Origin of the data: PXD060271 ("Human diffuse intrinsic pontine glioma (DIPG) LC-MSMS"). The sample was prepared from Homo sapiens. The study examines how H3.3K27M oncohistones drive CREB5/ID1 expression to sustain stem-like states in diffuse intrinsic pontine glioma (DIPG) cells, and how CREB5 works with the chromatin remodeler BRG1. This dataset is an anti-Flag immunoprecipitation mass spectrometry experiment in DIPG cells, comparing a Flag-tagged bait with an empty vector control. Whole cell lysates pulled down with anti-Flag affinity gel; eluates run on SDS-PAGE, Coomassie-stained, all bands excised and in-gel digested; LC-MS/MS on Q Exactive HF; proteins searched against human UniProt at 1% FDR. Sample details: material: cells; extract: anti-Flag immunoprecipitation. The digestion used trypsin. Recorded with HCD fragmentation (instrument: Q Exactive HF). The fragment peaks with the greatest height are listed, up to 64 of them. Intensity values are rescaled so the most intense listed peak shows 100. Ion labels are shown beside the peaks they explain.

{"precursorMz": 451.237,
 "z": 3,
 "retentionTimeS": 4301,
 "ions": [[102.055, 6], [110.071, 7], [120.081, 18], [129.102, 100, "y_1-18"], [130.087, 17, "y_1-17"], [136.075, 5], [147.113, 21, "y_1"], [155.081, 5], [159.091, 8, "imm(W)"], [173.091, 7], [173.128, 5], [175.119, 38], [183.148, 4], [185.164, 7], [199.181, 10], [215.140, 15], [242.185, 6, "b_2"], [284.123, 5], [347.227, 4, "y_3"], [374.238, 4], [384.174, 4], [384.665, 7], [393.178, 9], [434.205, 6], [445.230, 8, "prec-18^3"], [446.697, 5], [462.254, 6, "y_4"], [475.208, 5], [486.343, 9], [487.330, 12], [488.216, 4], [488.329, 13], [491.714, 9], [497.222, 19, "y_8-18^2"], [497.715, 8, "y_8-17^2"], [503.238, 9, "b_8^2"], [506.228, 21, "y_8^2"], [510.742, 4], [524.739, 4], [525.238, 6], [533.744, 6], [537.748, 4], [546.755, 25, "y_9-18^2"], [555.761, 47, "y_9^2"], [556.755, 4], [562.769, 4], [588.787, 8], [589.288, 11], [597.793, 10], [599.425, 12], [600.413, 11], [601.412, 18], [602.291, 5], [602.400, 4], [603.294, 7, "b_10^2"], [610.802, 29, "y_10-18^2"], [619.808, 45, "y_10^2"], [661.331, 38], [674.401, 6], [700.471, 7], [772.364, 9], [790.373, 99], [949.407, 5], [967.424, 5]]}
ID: LKVPEWVDTVK, carrying a calcium ion in place of two protons (+37.947 Da) at an undetermined site - probable, 90%